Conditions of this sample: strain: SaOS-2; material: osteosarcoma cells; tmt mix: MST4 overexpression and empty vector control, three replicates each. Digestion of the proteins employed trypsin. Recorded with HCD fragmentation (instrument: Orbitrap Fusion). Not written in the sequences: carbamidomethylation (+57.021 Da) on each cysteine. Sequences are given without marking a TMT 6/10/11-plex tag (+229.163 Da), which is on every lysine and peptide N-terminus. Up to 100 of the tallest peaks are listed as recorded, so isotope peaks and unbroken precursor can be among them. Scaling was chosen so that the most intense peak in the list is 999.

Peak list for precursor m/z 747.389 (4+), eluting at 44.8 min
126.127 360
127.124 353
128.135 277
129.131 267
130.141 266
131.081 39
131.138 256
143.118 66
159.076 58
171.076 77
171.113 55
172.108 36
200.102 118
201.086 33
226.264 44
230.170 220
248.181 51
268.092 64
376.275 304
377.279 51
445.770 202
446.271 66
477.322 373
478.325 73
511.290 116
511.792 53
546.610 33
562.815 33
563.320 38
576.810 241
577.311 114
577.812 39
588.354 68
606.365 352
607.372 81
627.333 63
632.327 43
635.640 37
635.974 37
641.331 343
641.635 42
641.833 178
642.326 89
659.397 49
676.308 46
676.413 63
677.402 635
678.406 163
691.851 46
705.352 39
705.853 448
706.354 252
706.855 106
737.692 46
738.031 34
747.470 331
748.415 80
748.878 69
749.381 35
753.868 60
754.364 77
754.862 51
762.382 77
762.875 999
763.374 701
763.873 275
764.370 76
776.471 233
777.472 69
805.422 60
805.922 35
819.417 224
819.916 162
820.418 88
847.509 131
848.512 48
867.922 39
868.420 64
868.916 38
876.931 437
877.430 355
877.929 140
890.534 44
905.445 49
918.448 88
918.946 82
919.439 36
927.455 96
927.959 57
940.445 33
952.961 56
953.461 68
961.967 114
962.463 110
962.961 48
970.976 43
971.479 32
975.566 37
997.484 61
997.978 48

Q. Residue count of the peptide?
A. Number of residues: 21.

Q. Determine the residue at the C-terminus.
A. K, that is, lysine.

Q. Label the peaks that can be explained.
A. 126.127 tag reporter | 127.124 tag reporter | 128.135 tag reporter | 129.131 tag reporter | 130.141 tag reporter | 131.081 internal SA-CO | 131.138 tag reporter | 143.118 internal AV-CO | 159.076 internal SA | 171.113 internal AV | 172.108 internal AQ-CO | 200.102 internal AQ | 201.086 internal AE | 230.170 whole tag | 376.275 y1 | 377.279 y1 iso1 | 445.770 b4^2+ | 446.271 b4^2+ iso1 | 477.322 y2 | 478.325 y2 iso1 | 511.290 b5^2+ | 511.792 b5^2+ iso1 | 576.810 b6^2+ | 577.311 b6^2+ iso1 | 577.812 b6^2+ iso2 | 588.354 y3-H2O | 606.365 y3 | 607.372 y3 iso1 | 632.327 b7-H2O^2+ | 641.331 b7^2+ | 641.833 b7^2+ iso1 | 659.397 y4-H2O | 677.402 y4 | 678.406 y4 iso1 | 705.853 b8^2+ | 706.354 b8^2+ iso1 | 706.855 b8^2+ iso2 | 753.868 b9-H2O^2+ | 754.364 b9-NH3^2+ | 754.862 b9-NH3^2+ iso1 | 762.875 b9^2+ | 763.374 b9^2+ iso1 | 763.873 b9^2+ iso2 | 764.370 b9^2+ iso3 | 776.471 y5 | 777.472 y5 iso1 | 819.417 b10^2+ | 819.916 b10^2+ iso1 | 820.418 b10^2+ iso2 | 847.509 y6 | 848.512 y6 iso1 | 867.922 b11-H2O^2+ | 868.420 b11-NH3^2+ | 868.916 b11-NH3^2+ iso1 | 876.931 b11^2+ | 877.430 b11^2+ iso1 | 877.929 b11^2+ iso2 | 890.534 b4 | 918.448 b12-H2O^2+ | 918.946 b12-H2O^2+ iso1 | 927.455 b12^2+ | 927.959 b12^2+ iso1 | 961.967 b13-H2O^2+ | 962.463 b13-H2O^2+ iso1 | 962.961 b13-H2O^2+ iso2 | 970.976 b13^2+ | 971.479 b13^2+ iso1 | 975.566 y7 | 997.484 b14-H2O^2+ | 997.978 b14-H2O^2+ iso1

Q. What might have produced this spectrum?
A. TKSDMMEENIDTSAQAVAETK
Match confidence: 99%

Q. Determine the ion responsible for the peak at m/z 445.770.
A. The ion at m/z 445.770 is b4^2+, corresponding to the first 4 residues (TKSD), charge 2+.

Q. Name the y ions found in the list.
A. y1, y2, y3, y4, y5, y6 and y7.

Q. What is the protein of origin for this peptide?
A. High mobility group nucleosome-binding domain-containing protein 5 (HMGN5, P82970), residues 47 to 67.